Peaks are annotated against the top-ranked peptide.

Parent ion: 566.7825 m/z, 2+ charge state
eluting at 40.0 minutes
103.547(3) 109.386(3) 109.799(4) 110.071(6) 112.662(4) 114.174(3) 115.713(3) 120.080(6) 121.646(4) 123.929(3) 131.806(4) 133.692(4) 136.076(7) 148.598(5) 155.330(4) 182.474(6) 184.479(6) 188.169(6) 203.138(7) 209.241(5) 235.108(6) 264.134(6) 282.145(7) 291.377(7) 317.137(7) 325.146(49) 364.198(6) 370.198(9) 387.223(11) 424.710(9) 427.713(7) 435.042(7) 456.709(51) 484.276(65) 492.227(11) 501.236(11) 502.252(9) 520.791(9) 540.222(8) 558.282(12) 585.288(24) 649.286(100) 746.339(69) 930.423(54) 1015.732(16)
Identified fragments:
- 110.071: imm. H
- 203.138: y2
- 264.134: int PPS-H2O
- 282.145: int PPS
- 325.146: b5²⁺
- 370.198: b3-H2O
- 387.223: y4
- 456.709: b8-H2O²⁺
- 484.276: y5
- 492.227: b9-H2O²⁺
- 501.236: b9²⁺
- 502.252: b4
- 585.288: b5-CH4SO
- 649.286: b5
- 746.339: b6
- 930.423: b8
Peptide: HLHNM(+15.99)PPSAL (firm, 98%)
PTMs: oxidation on M5 | Chemical formula: C49H77N15O14S | Calculated mass: 1131.5495 Da | Precursor error: +0.8 ppm | Matched intensity: 74% | Backbone bonds with an ion: 5 of 9 | Species: Homo sapiens | Stretches of unproven order: H1-N4, P7-S8

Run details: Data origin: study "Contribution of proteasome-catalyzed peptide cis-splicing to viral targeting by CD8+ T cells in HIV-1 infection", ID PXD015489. Sample species: Homo sapiens. Experimental condition: strain: CD4.221 HLA-C*03:03 transfectant; material: B cell line cells; treatment: HIV-1 NL4-3 infection; extract: HLA class I-bound peptides (W6/32 immunoprecipitation). The workflow contained no protease digestion step. Instrument: Orbitrap Fusion Lumos.